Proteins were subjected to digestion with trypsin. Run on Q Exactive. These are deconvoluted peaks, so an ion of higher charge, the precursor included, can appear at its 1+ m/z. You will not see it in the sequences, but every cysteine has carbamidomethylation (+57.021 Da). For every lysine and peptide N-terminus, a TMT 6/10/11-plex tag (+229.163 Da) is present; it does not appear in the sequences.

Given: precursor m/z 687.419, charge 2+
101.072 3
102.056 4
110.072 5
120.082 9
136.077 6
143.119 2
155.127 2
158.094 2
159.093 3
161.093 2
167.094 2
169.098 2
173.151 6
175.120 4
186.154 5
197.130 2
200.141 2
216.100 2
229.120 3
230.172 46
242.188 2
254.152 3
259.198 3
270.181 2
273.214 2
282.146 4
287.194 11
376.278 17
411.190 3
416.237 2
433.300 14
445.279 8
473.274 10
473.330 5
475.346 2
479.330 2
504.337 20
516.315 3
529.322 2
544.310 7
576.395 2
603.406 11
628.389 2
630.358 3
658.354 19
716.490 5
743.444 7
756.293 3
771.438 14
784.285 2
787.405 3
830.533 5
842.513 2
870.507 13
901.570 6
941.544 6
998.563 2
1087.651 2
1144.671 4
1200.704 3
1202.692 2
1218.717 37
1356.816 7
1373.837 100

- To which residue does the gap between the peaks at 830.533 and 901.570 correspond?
  Delta = 71.037; match: alanine (A) (residue mass 71.037).

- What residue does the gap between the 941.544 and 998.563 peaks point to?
  The match is glycine (G): gap 57.019, residue mass 57.021.

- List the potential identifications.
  {"GWANLVAGK": "99%"}

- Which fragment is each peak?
  159.093 [immonium W] | 230.172 [cleaved tag] | 259.198 [a1] | 287.194 [b1] | 376.278 [y1] | 433.300 [y2] | 445.279 [a2] | 473.274 [b2] | 504.337 [y3] | 516.315 [a3] | 544.310 [b3] | 603.406 [y4] | 630.358 [a4] | 658.354 [b4] | 716.490 [y5] | 743.444 [a5] | 771.438 [b5] | 830.533 [y6] | 842.513 [a6] | 870.507 [b6] | 901.570 [y7] | 941.544 [b7] | 998.563 [b8] | 1087.651 [y8] | 1373.837 [p]

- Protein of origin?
  3-oxoacyl-[acyl-carrier-protein] synthase 2 (fabF, Q0K8M3), residues 24 to 32.

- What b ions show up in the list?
  b1, b2, b3, b4, b5, b6, b7 and b8.

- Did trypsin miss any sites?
  It has none.

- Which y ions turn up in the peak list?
  y1, y2, y3, y4, y5, y6, y7 and y8.